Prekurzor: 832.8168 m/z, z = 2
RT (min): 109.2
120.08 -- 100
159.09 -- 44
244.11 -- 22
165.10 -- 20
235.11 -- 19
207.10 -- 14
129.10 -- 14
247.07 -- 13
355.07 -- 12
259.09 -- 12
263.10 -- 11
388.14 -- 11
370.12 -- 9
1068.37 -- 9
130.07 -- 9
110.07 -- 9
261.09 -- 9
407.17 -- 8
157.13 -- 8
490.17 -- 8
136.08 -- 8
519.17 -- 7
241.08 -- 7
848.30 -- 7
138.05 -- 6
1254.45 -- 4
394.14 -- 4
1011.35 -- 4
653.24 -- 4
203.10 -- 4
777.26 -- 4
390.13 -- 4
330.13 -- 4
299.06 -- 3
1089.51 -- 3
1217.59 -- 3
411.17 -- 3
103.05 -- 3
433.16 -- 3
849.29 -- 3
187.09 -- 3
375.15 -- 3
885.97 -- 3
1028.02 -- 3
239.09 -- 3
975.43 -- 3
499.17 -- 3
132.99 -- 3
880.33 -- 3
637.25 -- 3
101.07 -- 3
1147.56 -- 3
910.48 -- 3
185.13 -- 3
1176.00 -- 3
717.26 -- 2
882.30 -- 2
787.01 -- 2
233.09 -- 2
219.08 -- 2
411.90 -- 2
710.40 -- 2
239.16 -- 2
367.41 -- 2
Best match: MEEEEEAYGWMDF-[-0.9840]
Posterior probability: 0.99
Also possible: none
Elemental formula: C73H97N15O26S2 | Theoretical neutral mass: 1663.6171 Da | Cleavages seen: 9 of 12 | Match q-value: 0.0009 | Species: Mus musculus | Order taken from the database: M1-E2, M11-D12
Assignments:
  120.08 imm F
  136.08 imm Y
  159.09 imm W
  165.10 y1
  219.08 int(MD-CO)
  233.09 a2
  235.11 int(AY)
  241.08 int(EE-H2O)
  244.11 int(GW)
  247.07 int(MD)
  259.09 int(EE)
  261.09 b2
  330.13 int(EEA)
  370.12 int(EEE-H2O)
  375.15 int(GWM)
  388.14 int(EEE)
  390.13 b3
  407.17 int(YGW)
  411.17 y3
  433.16 int(WMD)
  490.17 int(GWMD)
  519.17 b4
  777.26 b6
  848.30 b7
  1011.35 b8
  1068.37 b9
  1254.45 b10

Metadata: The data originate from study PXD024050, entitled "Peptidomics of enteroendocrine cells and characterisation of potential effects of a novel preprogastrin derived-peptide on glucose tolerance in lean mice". The biological source of the sample is Mus musculus. Digestion protocol: none (no protease). Tandem mass spectra were obtained on Q Exactive.